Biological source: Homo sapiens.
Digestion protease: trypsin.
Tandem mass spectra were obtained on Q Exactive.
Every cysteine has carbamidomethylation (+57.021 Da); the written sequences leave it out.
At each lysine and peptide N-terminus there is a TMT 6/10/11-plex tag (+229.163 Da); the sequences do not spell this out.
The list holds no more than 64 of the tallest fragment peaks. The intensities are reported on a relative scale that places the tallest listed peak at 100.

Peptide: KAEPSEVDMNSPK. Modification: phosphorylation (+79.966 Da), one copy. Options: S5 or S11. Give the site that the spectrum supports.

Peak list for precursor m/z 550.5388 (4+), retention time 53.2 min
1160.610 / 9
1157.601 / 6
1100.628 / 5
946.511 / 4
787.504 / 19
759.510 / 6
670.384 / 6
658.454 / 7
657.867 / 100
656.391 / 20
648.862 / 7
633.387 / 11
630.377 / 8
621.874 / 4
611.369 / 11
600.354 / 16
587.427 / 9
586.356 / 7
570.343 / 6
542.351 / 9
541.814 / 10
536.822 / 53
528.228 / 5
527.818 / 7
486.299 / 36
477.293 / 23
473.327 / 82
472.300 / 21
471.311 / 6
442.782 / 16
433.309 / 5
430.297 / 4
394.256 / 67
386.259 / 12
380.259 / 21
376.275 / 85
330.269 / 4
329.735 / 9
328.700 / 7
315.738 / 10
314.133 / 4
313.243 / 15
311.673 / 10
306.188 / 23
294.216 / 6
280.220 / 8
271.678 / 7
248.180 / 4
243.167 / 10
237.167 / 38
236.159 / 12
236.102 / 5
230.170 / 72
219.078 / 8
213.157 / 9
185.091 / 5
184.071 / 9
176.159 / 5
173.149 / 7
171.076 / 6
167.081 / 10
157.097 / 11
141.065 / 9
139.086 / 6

site: S11 | peptide: KAEPSEVDMNS(ph)PK. The modification must be on S11, not on S5, to fit b5++ at 486.299, b7++ at 600.354 and b8++ at 657.867.

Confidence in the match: 99%
Fragment ions: PS-CO internal at 157.097, PS-H2O internal at 167.081, PS internal at 185.091, tag ion at 230.170, y2++ at 237.167, y3-H3PO4++ at 271.678, b1++ at 294.216, EPS internal at 314.133, y4-H3PO4++ at 328.700, b2++ at 329.735, y1 at 376.275, b3++ at 394.256, b4++ at 442.782, y2 at 473.327, b5-H2O++ at 477.293, b5++ at 486.299, PSEVD internal at 528.228, b6-H2O++ at 541.814, y3-H3PO4 at 542.351, b1 at 587.427, b7++ at 600.354, b8-H2O++ at 648.862, y4-H3PO4 at 656.391, b8++ at 657.867, a3 at 759.510, b3 at 787.504, b6 at 1100.628